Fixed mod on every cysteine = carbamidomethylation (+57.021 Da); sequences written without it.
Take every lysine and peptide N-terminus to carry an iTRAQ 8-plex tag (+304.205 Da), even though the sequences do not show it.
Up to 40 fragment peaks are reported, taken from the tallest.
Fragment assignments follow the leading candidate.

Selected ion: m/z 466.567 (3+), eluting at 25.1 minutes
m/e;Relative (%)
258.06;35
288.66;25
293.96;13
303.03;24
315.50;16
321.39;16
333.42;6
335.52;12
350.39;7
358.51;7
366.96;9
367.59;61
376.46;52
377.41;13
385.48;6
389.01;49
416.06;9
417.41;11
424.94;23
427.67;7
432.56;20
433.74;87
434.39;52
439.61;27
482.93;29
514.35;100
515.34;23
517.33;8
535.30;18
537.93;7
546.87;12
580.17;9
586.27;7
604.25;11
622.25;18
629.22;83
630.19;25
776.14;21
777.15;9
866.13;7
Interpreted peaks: {"258.06": "y4(2+)", "315.50": "y5(2+)", "376.46": "b4-H2O(2+)", "385.48": "b4(2+)", "389.01": "y6(2+)", "417.41": "y3", "432.56": "y7(2+)", "433.74": "b5-H2O(2+)", "434.39": "b1", "482.93": "y8(2+)", "514.35": "y4", "515.34": "y4 M+1", "517.33": "b2-H2O", "535.30": "b2", "546.87": "b7-H2O(2+)", "604.25": "b3-H2O", "622.25": "b3", "629.22": "y5", "630.19": "y5 M+1"}
Match: ETSM(+15.99)DPELR (almost certain)
Share of listed intensity explained: 67%; Bonds covered: 6 of 8; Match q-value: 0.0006; Precursor neutral mass: 1396.679 Da

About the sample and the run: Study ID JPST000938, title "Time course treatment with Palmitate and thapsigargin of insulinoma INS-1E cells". The sample comes from Rattus rattus. Sample details: material: INS-1E insulinoma cells; strain: INS-1E. Cleavage enzyme: trypsin. Instrument used: LTQ Orbitrap Velos. Fragmentation used: CID. Low-resolution MS/MS; allow 0.5 m/z on fragment masses.